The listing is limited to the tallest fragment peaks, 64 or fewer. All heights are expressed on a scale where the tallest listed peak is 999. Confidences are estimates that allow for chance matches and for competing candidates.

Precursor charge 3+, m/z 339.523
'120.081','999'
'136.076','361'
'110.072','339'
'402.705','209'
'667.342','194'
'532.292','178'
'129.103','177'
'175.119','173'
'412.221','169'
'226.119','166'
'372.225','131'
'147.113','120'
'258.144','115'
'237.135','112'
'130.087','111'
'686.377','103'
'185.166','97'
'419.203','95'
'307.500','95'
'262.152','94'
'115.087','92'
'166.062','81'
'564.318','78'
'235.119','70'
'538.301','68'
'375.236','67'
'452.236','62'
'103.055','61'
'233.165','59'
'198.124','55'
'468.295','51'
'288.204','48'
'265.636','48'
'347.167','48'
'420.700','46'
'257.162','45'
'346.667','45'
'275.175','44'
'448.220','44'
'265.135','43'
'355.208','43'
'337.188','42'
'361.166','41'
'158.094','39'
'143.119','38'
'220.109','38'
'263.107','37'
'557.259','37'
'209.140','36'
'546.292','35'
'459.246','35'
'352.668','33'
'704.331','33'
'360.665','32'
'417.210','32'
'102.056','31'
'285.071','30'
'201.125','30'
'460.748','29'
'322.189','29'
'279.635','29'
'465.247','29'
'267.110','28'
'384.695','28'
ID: IVHEYLSR
Chance of being right: 0.99
Molecular formula: C46H73N13O13
Matched intensity: 29%
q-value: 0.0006
Source protein: G protein-coupled receptor kinase (GRK4, Q5ZKL2)
Location: 145-152
Organism: Gallus gallus
Measured neutral mass: 1015.547 Da
Order not fixed by the main ion series: none
Ion assignments:
* 136.076 = imm Y
* 110.072 = imm H
* 402.705 = y6^2+
* 667.342 = y5
* 175.119 = y1
* 185.166 = a2
* 262.152 = y2
* 538.301 = y4
* 375.236 = y3
* 452.236 = y7^2+
* 158.094 = y1-NH3
* 102.056 = imm E

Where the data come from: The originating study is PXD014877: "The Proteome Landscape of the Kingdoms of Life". The sample: organism: Gallus gallus; fraction: high-pH fraction 7. Digestion protease: trypsin. MS2 spectra: HCD, acquired on Q Exactive.